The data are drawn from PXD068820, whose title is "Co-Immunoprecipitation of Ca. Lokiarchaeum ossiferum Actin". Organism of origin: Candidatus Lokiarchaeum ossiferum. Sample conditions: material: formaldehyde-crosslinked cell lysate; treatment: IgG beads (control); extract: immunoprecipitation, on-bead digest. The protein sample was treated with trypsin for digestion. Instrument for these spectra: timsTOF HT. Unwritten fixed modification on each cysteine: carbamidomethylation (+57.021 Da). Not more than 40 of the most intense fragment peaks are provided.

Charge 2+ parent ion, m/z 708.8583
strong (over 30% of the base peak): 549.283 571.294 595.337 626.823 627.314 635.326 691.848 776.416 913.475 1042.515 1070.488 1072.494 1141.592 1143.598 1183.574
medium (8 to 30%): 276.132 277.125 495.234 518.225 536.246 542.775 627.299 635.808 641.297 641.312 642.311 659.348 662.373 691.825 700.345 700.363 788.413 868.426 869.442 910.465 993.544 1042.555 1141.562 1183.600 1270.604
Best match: FQVEHNISDISK
Posterior probability: 99%
Close rivals: none close
Mass error: -1.7 ppm
Share of listed intensity explained: 59%
Bond coverage: 10 of 11
Protein: DNA topoisomerase (ATP-hydrolyzing) (NEF87_004584, A0ABY6I0S3)
Organism: Candidatus Lokiarchaeum
Neutral mass: 1415.702 Da
Residues the ladder does not order: S8-D9
What each peak is:
276.132	b2
549.283	y5
571.294	y10++
627.299	b11-NH3++
635.326	y11++
635.808	b11++
641.297	b5
662.373	y6
700.345	p-NH3++
776.416	y7
868.426	b7
913.475	y8
1042.515	y9
1070.488	b9
1141.592	y10
1183.574	b10
1270.604	b11